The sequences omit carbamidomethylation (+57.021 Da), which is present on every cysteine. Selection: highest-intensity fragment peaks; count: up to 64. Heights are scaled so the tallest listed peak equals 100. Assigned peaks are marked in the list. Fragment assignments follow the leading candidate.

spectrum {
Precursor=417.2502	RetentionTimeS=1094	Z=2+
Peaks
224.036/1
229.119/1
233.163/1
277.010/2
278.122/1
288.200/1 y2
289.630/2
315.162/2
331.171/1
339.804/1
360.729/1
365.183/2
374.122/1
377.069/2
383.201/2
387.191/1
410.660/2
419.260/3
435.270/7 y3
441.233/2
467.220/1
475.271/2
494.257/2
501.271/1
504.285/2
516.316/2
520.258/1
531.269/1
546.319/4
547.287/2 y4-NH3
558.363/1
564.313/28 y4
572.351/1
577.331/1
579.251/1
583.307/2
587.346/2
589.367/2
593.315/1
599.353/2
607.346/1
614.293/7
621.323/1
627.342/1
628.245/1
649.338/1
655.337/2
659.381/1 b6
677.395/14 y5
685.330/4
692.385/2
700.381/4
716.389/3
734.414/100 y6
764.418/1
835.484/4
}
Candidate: VGIEFIR
Posterior probability: 90%
Mods: none | Precursor mass error: +6.2 ppm | Neutral mass: 832.486 Da | Peptide ends: one end was not made by the enzyme | Order not fixed by the main ion series: none

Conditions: Digestion: trypsin. Run on timsTOF Pro.